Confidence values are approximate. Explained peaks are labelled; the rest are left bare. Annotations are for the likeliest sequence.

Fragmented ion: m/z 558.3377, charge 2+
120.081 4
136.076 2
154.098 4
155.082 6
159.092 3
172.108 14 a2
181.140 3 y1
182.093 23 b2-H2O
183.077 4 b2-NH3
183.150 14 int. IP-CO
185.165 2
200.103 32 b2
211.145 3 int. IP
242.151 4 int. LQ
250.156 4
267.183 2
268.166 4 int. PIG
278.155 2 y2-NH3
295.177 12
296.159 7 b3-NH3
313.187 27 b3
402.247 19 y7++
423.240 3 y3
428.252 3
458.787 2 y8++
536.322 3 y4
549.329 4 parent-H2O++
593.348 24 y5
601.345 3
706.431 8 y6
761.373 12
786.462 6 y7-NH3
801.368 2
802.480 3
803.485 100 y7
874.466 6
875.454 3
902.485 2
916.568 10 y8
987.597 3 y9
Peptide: QAIPIGLQNR[Label:13C(6)]
P(correct): 99%
Molecular formula: C42[13C]6H84N16O14
Precursor mass error: +4.9 ppm
Bonds covered: 8 of 9
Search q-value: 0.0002

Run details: In terms of species, the sample is from Homo sapiens. Conditions of this sample: strain: MKN-74; material: cells; health: stomach cancer; fraction: fraction 7. Digested with trypsin. Note that the data were acquired on Q Exactive with HCD fragmentation.